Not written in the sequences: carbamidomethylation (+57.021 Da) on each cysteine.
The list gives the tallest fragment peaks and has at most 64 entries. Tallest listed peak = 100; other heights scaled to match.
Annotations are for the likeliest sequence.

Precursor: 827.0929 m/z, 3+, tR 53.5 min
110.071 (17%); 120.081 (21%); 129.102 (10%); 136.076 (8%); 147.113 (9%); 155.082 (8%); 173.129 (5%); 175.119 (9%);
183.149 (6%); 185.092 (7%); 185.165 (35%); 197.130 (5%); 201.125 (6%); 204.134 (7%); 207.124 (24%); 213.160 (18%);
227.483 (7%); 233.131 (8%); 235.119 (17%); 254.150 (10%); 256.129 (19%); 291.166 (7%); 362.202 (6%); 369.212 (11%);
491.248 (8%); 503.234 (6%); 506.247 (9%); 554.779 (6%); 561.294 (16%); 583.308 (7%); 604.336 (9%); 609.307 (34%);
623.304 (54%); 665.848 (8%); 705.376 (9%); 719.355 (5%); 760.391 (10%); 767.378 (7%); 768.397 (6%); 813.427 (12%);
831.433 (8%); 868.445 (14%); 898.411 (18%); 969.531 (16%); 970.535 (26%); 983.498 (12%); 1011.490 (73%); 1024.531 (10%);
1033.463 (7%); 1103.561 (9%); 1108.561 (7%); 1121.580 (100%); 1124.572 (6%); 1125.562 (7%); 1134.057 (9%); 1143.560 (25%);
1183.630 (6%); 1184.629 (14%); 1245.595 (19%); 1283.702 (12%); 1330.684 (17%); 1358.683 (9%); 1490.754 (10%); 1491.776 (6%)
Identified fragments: 147.113 (y(1)), 204.134 (y(2)), 291.166 (y(3)), 362.202 (y(4)), 491.248 (y(5)), 604.336 (y(6)), 705.376 (y(7)), 868.445 (y(8)), 1024.531 (y(10)), 1121.580 (y(11)), 561.294 (y(11)^2), 1134.057 (y(20)^2), 213.160 (b(2)), 767.378 (b(6)), 898.411 (b(7)), 1011.490 (b(8)), 1108.561 (b(9)), 1245.595 (b(10)), 623.304 (b(10)^2), 1358.683 (b(11)), 129.102 (y(1)-H2O), 1103.561 (y(11)-H2O), 1125.562 (y(20)-NH3^2), 185.165 (a(2)), 983.498 (a(8)), 155.082 (PG internal), 207.124 (PH-CO internal), 235.119 (PH internal), 254.150 (PGV internal), 110.071 (immonium H), 120.081 (immonium F), 136.076 (immonium Y)
Proposed sequence: LVFQQEMLPHIPGVYTLEASGK with a sodium ion in place of a proton (+21.982 Da); the site is not settled (0.90)

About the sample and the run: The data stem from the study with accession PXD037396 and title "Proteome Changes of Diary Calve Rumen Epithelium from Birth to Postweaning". The analysed material came from Bos taurus. Sample conditions: strain: Holstein; material: rumen epithelium. The peptides come from proteins digested with trypsin. Peptides were fragmented with HCD and the spectra were recorded on Q Exactive HF.